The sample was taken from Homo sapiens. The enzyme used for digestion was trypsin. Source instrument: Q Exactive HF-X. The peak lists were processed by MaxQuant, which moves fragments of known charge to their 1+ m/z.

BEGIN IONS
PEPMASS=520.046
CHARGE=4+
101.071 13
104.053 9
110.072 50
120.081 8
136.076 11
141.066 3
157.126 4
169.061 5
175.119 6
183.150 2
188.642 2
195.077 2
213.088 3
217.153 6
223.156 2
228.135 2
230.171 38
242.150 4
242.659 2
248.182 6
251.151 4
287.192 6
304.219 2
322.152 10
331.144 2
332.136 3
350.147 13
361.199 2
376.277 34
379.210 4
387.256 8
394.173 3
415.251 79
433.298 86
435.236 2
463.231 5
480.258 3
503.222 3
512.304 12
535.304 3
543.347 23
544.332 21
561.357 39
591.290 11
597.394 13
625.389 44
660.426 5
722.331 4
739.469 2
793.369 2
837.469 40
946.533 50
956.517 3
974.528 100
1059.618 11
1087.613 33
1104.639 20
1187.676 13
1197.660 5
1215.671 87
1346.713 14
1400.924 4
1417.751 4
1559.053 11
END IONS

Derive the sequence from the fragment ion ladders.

The precursor at m/z 520.046, charge 4+, has a neutral mass of 2076.155 Da.

y-ion series, C-terminus onward, starting at 19.018 (water plus a proton):
y1 376.277: +357.259 = K(+229.16)
y2 433.298: +57.021 = G
y3 561.357: +128.059 = Q
y4 660.426: +99.069 = V
End of the y ladder to MH+: 1416.74 = an open gap

b-ion series, N-terminus onward, starting at 1.007 (a proton):
b1 287.192: +286.185 = G with the terminal +229.16
b2 415.251: +128.059 = Q
b3 512.304: +97.053 = P
b4 625.389: +113.085 = L/I
b6 837.469: +212.080 = tentatively D + P, order unknown
b7 974.528: +137.059 = H
b8 1087.613: +113.085 = L/I
b9 1215.671: +128.058 = Q
b10 1346.713: +131.042 = M
b11 1417.751: +71.038 = A

These steps get as far as [TMT6plex]-GQPL[gap 212.080]HLQMAVQGK[TMT6plex], leaving the gaps open. Leu and Ile weigh the same, so both are written L.

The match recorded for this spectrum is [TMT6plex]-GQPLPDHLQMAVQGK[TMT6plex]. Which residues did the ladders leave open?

Gap 212.080 -> PD (212.080)
Its calculated mass is 2076.156 Da, and the precursor gives 2076.155.

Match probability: 0.99
Annotation: y1 +K[TMT6plex] at 376.277 | y1^2 at 188.642 | y2 +G at 433.298 | y2^2 at 217.153 | y3 +Q at 561.357 | y4 +V at 660.426 | b1 +[TMT6plex]-G at 287.192 | b2 +Q at 415.251 | b3 +P at 512.304 | b4 +L at 625.389 | b6 +PD at 837.469 | b7 +H at 974.528 | b8 +L at 1087.613 | b9 +Q at 1215.671 | b10 +M at 1346.713 | b11 +A at 1417.751 | y3-18 at 543.347 | y3-17 at 544.332 | b7-18 at 956.517 | b8-18^2 at 535.304 | b9-18 at 1197.660 | a2 at 387.256 | a4 at 597.394 | a7 at 946.533 | a8 at 1059.618 | a9 at 1187.676 | int. PD at 213.088 | int. HL-28 at 223.156 | int. VQ at 228.135 | int. LQ at 242.150 | int. HL at 251.151 | int. QMA at 331.144 | int. PDH at 350.147 | int. HLQ at 379.210 | int. LPDH at 463.231 | int. PDHLQ at 591.290 | int. PDHLQM at 722.331 | immonium Q at 101.071 | immonium M at 104.053 | immonium H at 110.072 | cleaved tag at 230.171